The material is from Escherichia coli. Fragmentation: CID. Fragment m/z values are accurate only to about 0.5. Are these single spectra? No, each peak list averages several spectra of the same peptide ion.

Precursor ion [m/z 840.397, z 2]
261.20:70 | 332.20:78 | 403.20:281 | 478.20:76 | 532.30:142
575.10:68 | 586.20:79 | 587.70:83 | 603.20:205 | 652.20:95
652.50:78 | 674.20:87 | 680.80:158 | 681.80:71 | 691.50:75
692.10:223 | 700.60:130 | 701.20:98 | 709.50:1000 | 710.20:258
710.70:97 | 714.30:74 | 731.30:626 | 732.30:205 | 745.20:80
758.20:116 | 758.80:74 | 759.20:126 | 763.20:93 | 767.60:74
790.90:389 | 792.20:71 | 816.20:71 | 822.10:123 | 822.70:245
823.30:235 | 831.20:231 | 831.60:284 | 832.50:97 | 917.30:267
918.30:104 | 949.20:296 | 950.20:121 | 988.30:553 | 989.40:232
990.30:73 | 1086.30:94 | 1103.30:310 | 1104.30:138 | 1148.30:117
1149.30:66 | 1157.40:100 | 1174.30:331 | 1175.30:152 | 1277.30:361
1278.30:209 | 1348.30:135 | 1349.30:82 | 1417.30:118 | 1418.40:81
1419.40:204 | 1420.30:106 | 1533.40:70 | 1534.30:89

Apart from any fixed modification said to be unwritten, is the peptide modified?
No modification to report.

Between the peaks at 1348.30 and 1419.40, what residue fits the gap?
The residue mass of alanine (A) is 71.04, which matches the gap of 71.10.

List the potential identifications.
VYGGEADAADKAEAANK
Match confidence: very strong

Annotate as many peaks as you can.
{"y2": 261.20, "y3": 332.20, "y4": 403.20, "y5": 532.30, "y6": 603.20, "y7": 731.30, "y9": 917.30, "y10": 988.30, "y11": 1103.30, "y12": 1174.30, "y12++": 587.70, "y13++": 652.20, "y14++": 680.80, "y15": 1417.30, "y15++": 709.50, "y16++": 790.90, "b7": 692.10, "b8": 763.20, "b10": 949.20, "b12": 1148.30, "b13": 1277.30, "b14": 1348.30, "b15": 1419.40, "b15++": 710.20, "b16": 1533.40, "y6-NH3": 586.20, "y7-NH3": 714.30, "y11-NH3": 1086.30, "y12-NH3": 1157.40, "b7-H2O": 674.20, "b8-H2O": 745.20, "b9-H2O": 816.20, "a5": 478.20, "parent-H2O++": 831.20, "y7 M+1": 732.30, "y9 M+1": 918.30, "b10 M+1": 950.20, "y10 M+1": 989.40, "y11 M+1": 1104.30, "b12 M+1": 1149.30, "y12 M+1": 1175.30, "b13 M+1": 1278.30, "b14 M+1": 1349.30, "y15 M+1": 1418.40, "b15 M+1": 1420.30}

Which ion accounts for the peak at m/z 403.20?
m/z 403.20, ion y4, the last 4 residues (AANK), charge 1+.

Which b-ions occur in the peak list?
b7, b8, b10, b12, b13, b14, b15 and b16.

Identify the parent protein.
Fumarate reductase flavoprotein subunit (frdA, P00363), residues 580 to 596.

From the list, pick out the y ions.
y2, y3, y4, y5, y6, y7, y9, y10, y11, y12, y13, y14, y15 and y16.